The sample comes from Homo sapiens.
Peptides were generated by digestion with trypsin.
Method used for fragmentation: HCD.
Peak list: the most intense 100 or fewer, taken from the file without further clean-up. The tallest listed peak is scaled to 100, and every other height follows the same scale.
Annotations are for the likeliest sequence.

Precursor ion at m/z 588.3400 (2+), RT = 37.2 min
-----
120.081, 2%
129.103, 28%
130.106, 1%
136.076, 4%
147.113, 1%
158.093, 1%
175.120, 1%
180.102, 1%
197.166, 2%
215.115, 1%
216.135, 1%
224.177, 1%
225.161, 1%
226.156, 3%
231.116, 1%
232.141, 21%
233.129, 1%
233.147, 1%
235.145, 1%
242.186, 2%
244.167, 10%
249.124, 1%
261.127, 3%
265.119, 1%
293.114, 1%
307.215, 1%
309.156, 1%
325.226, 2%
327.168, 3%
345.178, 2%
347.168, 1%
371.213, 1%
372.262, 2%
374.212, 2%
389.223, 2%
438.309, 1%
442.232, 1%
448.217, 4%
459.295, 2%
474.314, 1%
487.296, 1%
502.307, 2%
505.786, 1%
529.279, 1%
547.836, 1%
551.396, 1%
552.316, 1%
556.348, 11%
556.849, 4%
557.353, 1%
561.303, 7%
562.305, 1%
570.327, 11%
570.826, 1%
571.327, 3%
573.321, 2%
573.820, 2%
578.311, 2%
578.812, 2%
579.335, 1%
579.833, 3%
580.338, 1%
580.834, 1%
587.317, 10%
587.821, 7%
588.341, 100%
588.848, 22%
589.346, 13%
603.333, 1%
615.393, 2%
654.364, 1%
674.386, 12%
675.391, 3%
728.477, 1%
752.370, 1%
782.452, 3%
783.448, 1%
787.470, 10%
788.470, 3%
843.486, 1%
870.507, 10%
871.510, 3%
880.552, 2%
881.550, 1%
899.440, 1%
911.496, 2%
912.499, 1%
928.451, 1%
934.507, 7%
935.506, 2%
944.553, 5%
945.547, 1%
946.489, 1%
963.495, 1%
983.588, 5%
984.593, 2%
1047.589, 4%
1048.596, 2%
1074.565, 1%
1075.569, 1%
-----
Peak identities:
175.120,y1
232.141,y2
347.168,y3
448.217,y4
561.303,y5
674.386,y6
787.470,y7
934.507,y8
1047.589,y9
242.186,b2
389.223,b3
502.307,b4
615.393,b5
728.477,b6
944.553,b8
158.093,y1-NH3
215.115,y2-NH3
870.507,y8-CH4SO
983.588,y9-CH4SO
224.177,b2-H2O
225.161,b2-NH3
325.226,b3-CH4SO
371.213,b3-H2O
438.309,b4-CH4SO
551.396,b5-CH4SO
880.552,b8-CH4SO
474.314,a4
556.348,p-CH4SO++
579.833,p-NH3++
374.212,int LM[Oxidation]I
487.296,int LM[Oxidation]IL
233.147,y2 iso1
556.849,p-CH4SO++ iso1
557.353,p-CH4SO++ iso2
562.305,y5 iso1
580.338,p-NH3++ iso1
580.834,p-NH3++ iso2
675.391,y6 iso1
788.470,y7 iso1
871.510,y8-CH4SO iso1
881.550,b8-CH4SO iso1
935.506,y8 iso1
984.593,y9-CH4SO iso1
1048.596,y9 iso1
Suggested sequence: KLM[Oxidation]ILITDGR
Probability correct: 0.90
Modifications: oxidation on M3
Formula: C51H94N14O15S
Bonds covered: 9 of 9
Taxon: Homo sapiens
Measured neutral mass: 1174.665 Da
Residues the ladder does not order: none